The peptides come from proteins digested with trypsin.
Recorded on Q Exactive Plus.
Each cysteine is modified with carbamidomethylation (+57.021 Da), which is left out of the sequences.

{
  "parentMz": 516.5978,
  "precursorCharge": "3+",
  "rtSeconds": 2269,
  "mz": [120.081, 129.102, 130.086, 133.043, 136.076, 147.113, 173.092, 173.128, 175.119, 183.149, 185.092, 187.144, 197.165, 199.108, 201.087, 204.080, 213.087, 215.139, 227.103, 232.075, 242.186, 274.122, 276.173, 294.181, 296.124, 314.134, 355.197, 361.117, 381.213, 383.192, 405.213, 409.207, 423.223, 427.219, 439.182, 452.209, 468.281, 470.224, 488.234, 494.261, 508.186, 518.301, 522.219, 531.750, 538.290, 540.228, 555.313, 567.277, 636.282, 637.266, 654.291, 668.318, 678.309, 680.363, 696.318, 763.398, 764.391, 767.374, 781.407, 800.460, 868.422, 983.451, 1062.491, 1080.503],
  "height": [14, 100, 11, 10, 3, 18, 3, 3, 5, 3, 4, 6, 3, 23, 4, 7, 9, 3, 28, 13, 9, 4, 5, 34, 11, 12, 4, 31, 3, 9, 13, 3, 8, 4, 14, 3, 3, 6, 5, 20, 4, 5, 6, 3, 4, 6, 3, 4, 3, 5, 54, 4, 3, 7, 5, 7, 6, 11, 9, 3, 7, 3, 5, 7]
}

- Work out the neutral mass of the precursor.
  Using (m/z − 1.00728) × 3, the mass is 1546.772 Da.

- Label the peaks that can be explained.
  y1 (147.113), y2 (294.181), y3 (423.223), y4 (494.261), y5 (654.291), y6 (767.374), y7 (868.422), y8 (983.451), y9 (1080.503), b2 (242.186), b4 (468.281), b6 (680.363), b7 (781.407), y1-H2O (129.102), y1-NH3 (130.086), y2-H2O (276.173), y3-H2O (405.213), y5-H2O (636.282), y5-NH3 (637.266), y9-H2O (1062.491), y9-H2O^2 (531.750), b7-H2O (763.398), internal PDT-H2O (296.124), internal PDT (314.134), internal KPE (355.197), internal CAE (361.117), internal PDTL (427.219), internal PEPD (439.182), internal CAEF (508.186), internal PEPDT (540.228), immonium F (120.081), immonium C(cam) (133.043)

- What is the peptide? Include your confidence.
  LKPEPDTLCAEFK [99%]

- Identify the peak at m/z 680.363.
  The annotation at m/z 680.363 is b6, which stands for the first 6 residues (LKPEPD), charge 1+.

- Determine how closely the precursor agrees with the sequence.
  The computed m/z is 516.5973; the error is therefore +0.9 ppm.

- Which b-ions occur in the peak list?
  b2, b4, b6 and b7.

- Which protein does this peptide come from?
  Albumin (ALB, P14639), residues 139 to 151; number of other genes with the same peptide: 1.